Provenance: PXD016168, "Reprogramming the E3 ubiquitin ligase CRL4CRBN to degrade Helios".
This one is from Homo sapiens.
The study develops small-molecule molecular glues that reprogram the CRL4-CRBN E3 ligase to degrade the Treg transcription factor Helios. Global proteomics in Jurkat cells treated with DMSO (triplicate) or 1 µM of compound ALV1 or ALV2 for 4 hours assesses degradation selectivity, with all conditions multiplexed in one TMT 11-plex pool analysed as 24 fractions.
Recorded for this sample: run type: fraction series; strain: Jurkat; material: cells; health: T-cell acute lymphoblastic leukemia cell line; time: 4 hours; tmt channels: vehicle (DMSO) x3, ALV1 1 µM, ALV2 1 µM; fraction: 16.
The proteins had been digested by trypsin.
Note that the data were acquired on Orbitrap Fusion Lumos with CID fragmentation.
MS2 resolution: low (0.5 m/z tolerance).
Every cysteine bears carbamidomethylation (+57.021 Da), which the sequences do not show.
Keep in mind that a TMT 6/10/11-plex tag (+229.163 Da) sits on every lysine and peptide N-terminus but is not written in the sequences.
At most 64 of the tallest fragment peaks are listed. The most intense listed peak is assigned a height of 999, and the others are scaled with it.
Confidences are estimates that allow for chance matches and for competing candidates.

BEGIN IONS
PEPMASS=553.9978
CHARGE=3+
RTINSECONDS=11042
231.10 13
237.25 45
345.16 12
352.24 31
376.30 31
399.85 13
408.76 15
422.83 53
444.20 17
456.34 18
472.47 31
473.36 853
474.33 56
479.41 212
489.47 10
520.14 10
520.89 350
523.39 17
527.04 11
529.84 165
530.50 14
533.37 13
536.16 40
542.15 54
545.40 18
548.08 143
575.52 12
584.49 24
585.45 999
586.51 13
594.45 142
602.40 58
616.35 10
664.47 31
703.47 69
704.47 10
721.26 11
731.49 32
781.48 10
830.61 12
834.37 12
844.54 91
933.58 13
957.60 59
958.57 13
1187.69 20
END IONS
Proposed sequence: CIIDILTEPK, 0.99
Error: +2.0 ppm
Explained intensity: 89%
Cleavages seen: 6 of 9
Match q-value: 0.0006
Species: Homo sapiens
Order taken from the database: C1-D4
Peak assignments:
- 376.30: y1
- 473.36: y2
- 237.25: y2(2+)
- 602.40: y3
- 703.47: y4
- 352.24: y4(2+)
- 731.49: b4
- 844.54: b5
- 422.83: b5(2+)
- 957.60: b6
- 479.41: b6(2+)
- 529.84: b7(2+)
- 1187.69: b8
- 594.45: b8(2+)
- 584.49: y3-18
- 520.89: b7-18(2+)
- 585.45: b8-18(2+)
- 548.08: prec-18(3+)
- 474.33: y2 isotope
- 704.47: y4 isotope
- 958.57: b6 isotope